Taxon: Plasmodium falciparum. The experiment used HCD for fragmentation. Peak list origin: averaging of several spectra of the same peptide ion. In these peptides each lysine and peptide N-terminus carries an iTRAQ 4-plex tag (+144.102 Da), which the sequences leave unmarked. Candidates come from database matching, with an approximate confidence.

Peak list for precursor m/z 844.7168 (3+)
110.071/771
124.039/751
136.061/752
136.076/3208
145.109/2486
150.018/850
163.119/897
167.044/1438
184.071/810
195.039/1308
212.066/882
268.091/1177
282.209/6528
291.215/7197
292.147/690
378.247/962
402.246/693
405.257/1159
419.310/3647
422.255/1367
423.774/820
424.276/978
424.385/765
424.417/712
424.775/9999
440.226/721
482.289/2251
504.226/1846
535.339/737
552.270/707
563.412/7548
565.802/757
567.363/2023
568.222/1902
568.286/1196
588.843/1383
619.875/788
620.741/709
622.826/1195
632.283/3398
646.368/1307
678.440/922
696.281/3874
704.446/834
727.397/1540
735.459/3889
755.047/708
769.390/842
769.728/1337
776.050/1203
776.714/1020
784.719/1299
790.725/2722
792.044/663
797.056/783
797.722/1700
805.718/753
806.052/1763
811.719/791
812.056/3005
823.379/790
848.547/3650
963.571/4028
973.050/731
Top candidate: M[+15.9949]M[+15.9949]EQTS[+79.9663]DYNNVDLGDKK
Assignment confidence: 65%
Also possible: M[+15.9949]M[+15.9949]EQT[+79.9663]SDYNNVDLGDKK 30%
Fragment annotation (top candidate): 136.076: imm. Y | 145.109: cleaved tag | 282.209: y2^2 | 291.215: y1 | 292.147: b1 | 424.775: y5^2 | 482.289: y6^2 | 504.226: b3-64 | 563.412: y2 | 568.222: b3 | 588.843: y8^2 | 632.283: b4-64 | 678.440: y3 | 696.281: b4 | 727.397: y10^2 | 735.459: y4 | 812.056: prec-98^3 | 823.379: prec-64^3 | 848.547: y5 | 963.571: y6